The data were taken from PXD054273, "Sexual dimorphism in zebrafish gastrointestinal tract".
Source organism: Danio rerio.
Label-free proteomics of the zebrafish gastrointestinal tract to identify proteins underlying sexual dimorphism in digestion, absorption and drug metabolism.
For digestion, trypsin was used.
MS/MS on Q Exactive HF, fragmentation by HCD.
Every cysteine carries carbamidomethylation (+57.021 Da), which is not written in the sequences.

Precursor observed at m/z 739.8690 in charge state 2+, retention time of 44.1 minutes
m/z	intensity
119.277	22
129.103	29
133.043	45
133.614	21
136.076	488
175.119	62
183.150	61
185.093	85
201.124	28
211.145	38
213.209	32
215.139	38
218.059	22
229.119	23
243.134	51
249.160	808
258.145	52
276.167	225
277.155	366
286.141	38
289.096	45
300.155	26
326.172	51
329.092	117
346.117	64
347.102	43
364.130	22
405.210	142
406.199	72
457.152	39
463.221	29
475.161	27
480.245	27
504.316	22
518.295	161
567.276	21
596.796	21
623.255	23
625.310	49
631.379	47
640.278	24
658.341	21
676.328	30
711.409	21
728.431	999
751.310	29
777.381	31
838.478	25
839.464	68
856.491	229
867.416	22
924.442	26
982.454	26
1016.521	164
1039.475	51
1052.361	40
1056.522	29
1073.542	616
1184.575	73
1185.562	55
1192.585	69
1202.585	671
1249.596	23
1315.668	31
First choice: YLEGCQPILETR
Match probability: 99%
Modified residues: only the fixed ones | Formula: C64H103N17O21S | Precursor error: -0.0 ppm | Intensity explained: 87% | Bond coverage: 11 of 11 | Protein match: Tetraspanin (cd63, Q6P2T9) | Observed mass: 1477.723 Da | Peptide ends: one end was not made by the enzyme
Fragment ions:
175.119	y1+
276.167	y2+
405.210	y3+
518.295	y4+
631.379	y5+
728.431	y6+
856.491	y7+
1016.521	y8+
1073.542	y9+
1202.585	y10+
1315.668	y11+
658.341	y11++
277.155	b2+
406.199	b3+
463.221	b4+
623.255	b5+
751.310	b6+
711.409	y6-NH3+
838.478	y7-H2O+
839.464	y7-NH3+
1184.575	y10-H2O+
1056.522	b9-H2O+
1185.562	b10-H2O+
249.160	a2+
183.150	internal-PI-CO
211.145	internal-PI
215.139	internal-LE-CO
218.059	internal-GC
243.134	internal-LE
289.096	internal-CQ
300.155	internal-LEG
329.092	internal-EGC-H2O
346.117	internal-GCQ
347.102	internal-EGC
475.161	internal-EGCQ
133.043	Imm-C(cam)
136.076	Imm-Y